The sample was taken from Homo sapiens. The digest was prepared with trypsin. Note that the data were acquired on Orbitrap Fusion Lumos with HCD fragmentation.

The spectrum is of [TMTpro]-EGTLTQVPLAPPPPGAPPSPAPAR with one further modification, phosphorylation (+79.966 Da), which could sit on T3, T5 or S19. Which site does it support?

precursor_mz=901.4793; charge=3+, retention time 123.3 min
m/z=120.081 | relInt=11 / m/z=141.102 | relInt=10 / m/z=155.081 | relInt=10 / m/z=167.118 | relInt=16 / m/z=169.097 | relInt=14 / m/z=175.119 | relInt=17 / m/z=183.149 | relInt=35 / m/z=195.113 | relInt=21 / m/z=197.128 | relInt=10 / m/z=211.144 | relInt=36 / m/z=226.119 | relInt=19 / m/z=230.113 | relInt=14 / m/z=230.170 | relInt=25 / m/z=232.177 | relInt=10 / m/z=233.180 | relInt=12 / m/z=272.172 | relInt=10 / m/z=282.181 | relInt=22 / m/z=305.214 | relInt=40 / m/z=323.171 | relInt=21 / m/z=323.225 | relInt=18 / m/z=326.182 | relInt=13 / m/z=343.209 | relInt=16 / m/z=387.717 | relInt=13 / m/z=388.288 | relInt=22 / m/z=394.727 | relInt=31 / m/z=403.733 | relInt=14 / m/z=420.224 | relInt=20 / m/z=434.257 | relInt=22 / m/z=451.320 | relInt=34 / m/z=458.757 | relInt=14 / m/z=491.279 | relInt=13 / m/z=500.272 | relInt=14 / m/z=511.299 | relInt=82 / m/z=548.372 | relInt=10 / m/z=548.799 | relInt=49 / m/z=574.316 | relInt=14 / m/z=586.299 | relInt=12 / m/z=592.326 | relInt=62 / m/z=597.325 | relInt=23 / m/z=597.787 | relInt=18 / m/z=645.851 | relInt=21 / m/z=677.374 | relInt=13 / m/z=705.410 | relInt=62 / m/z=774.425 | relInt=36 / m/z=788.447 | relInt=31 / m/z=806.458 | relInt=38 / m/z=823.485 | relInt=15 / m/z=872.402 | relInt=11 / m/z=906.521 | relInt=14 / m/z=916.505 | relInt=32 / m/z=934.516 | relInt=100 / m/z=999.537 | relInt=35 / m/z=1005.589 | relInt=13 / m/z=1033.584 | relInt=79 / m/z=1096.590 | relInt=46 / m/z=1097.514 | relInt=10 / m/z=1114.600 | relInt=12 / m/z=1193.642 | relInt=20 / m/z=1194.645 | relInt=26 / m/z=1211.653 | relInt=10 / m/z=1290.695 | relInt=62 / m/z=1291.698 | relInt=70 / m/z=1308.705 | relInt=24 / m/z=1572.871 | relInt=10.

What is seen for b5 at 806.458, b6 at 934.516 and b7 at 1033.584 fits S19 and does not fit T5. Take b3 at 592.326, b6 at 934.516 and b7 at 1033.584: this evidence fits S19 and not T3. The site is S19: [TMTpro]-EGTLTQVPLAPPPPGAPPS[Phospho]PAPAR.

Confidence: very high, 99%
Interpreted peaks:
141.102 int(AP-CO)
155.081 int(PG)
167.118 int(PP-CO)
169.097 int(AP)
175.119 y1
183.149 int(PL-CO)
195.113 int(PP)
197.128 int(VP)
211.144 int(PL)
226.119 int(PGA)
230.113 int(TQ)
282.181 int(PLA)
305.214 intact tag
323.171 int(PPGA)
326.182 y3-NH3
343.209 y3
387.717 y8-H3PO4 2+
420.224 int(PPPGA)
434.257 b1
491.279 b2
500.272 y11-H3PO4 2+
511.299 y5
548.799 y12-H3PO4 2+
574.316 b3-H2O
592.326 b3
597.325 y13-H3PO4 2+
597.787 y12 2+
645.851 y14-H3PO4 2+
677.374 y7-H3PO4
705.410 b4
774.425 y8-H3PO4
788.447 b5-H2O
806.458 b5
872.402 y8
906.521 a6
916.505 b6-H2O
934.516 b6
999.537 y11-H3PO4
1005.589 a7
1033.584 b7
1096.590 y12-H3PO4
1097.514 y11
1193.642 y13-H3PO4
1194.645 y13-H3PO4 isotope
1290.695 y14-H3PO4
1291.698 y14-H3PO4 isotope